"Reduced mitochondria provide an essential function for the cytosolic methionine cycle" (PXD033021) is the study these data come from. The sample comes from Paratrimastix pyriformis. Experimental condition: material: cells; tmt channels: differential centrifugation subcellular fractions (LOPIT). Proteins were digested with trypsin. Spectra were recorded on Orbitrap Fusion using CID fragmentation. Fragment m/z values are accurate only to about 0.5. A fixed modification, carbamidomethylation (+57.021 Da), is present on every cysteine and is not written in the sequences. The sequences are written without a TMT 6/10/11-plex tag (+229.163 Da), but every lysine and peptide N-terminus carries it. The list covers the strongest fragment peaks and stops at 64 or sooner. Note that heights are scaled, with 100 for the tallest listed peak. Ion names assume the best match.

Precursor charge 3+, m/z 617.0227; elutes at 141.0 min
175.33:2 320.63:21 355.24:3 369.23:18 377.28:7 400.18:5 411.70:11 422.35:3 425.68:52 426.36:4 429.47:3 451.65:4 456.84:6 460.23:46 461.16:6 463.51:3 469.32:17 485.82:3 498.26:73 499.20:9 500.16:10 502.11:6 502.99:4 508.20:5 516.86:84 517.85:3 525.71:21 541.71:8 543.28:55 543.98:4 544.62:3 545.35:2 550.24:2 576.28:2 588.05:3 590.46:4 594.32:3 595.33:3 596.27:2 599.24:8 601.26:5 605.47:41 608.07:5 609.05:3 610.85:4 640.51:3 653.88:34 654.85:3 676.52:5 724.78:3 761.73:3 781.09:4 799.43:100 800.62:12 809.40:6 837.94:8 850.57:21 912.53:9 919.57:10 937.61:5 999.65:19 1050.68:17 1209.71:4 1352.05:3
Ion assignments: 498.26 y4, 799.43 y6 +WD, 400.18 y6 2+, 912.53 y7 +L, 456.84 y7 2+, 999.65 y8 +S, 500.16 y8 2+, 1209.71 y10 +PI, 605.47 y10 2+, 653.88 y11 2+ +P, 543.28 b3 +AQN, 640.51 b4 +P, 320.63 b4 2+, 369.23 b5 2+ +P, 850.57 b6 +I, 425.68 b6 2+, 937.61 b7 +S, 469.32 b7 2+, 1050.68 b8 +L, 525.71 b8 2+, 676.52 b10 2+ +WD, 837.94 b13 2+ +PLI, 919.57 b7-H2O, 460.23 b7-H2O 2+, 516.86 b8-H2O 2+, 499.20 y4 13C, 800.62 y6 13C
Putative peptide: AQNPPISLWDPLIR
Certainty: secure
Other candidates: none
PTMs: only the fixed ones
Precursor mass error: +0.1 ppm
Explained intensity: 82%
Bonds covered: 8 of 13
From protein: Long chain acyl-CoA synthetase 7 (PAPYR_5786, A0ABQ8UL13)
Protein positions: 13-26
Organism: Paratrimastix pyriformis
Neutral mass: 1848.046 Da
Termini: one end was not made by the enzyme